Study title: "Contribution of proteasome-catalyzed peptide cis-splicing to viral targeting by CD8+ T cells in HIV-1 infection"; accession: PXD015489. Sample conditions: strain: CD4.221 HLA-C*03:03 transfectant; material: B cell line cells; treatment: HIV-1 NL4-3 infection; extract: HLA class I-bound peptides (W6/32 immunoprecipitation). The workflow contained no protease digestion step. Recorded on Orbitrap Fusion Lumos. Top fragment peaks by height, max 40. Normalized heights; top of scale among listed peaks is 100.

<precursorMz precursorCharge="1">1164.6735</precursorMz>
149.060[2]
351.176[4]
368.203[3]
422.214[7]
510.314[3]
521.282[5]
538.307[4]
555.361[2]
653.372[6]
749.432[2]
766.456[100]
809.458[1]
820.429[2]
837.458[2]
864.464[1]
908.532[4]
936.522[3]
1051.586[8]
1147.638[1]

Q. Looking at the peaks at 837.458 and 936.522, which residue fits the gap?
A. The gap equals 99.064 and corresponds to valine (V), which has a residue mass of 99.068.

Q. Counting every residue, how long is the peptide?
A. Peptide length = 11 residues.

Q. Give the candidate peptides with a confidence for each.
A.
1) LAVDPNRAVPL	99%

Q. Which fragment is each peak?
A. 555.361 y5, 766.456 y7, 1051.586 y10, 837.458 b8, 936.522 b9, 749.432 y7-17, 864.464 y8-17, 820.429 b8-17, 809.458 a8, 908.532 a9, 1147.638 parent-17, 368.203 internal PNR, 538.307 internal PNRAV